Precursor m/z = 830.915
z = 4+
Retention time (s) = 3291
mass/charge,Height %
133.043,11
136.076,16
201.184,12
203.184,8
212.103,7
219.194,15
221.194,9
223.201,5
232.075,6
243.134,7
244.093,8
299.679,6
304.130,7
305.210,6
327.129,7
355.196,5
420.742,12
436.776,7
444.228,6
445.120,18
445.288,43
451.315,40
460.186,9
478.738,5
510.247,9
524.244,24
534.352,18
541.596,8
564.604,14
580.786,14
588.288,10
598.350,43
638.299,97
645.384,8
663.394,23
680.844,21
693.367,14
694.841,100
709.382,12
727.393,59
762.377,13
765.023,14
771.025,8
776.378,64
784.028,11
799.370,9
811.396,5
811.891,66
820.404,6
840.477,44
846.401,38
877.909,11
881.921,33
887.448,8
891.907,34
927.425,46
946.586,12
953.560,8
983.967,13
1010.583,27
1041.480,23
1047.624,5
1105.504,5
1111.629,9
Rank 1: [+304.2054]-TATN[+0.9840]GHC[+57.0215]IDIYAC[+57.0215]ALDQTGLLEM[+15.9949]K[+304.2054] 0.95
Modifications: an iTRAQ 8-plex tag on the N-terminus, deamidation on N4, carbamidomethylation on C7, carbamidomethylation on C13, oxidation on M23 and an iTRAQ 8-plex tag on K24; Molecular formula: C127[13C]14H230N36[15N]2O47S3; Matched intensity: 71%; Bonds covered: 19 of 23; Order taken from the database: T1-N4, G5-H6
Labelled peaks:
133.043  C(cam) immonium
136.076  Y immonium
232.075  int AC[+57.0215]
243.134  int LE
244.093  int DQ
299.679  y2++
305.210  cleaved tag
355.196  y3-H2O++
420.742  y4++
444.228  b6++
451.315  y1
460.186  int C[+57.0215]ALD
524.244  b7++
534.352  y2-CH4SO
580.786  b8++
598.350  y2
638.299  b9++
663.394  y3-CH4SO
693.367  b4
694.841  b10++
709.382  y3-H2O
727.393  y3
776.378  b11++
811.891  b12++
840.477  y4
887.448  b6
891.907  b13++
927.425  b14++
946.586  y6-CH4SO
953.560  y5
983.967  b15++
1010.583  y6
1041.480  b16++
1047.624  y7-CH4SO
1105.504  b17++
1111.629  y7

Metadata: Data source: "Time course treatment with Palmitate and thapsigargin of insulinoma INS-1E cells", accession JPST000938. The biological source of the sample is Rattus rattus. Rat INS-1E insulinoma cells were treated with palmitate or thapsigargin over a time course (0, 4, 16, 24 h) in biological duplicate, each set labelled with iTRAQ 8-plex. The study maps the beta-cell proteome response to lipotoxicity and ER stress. The sample: material: INS-1E insulinoma cells; strain: INS-1E. Enzyme used for proteolysis: trypsin. Run on LTQ Orbitrap Velos, fragmented with HCD.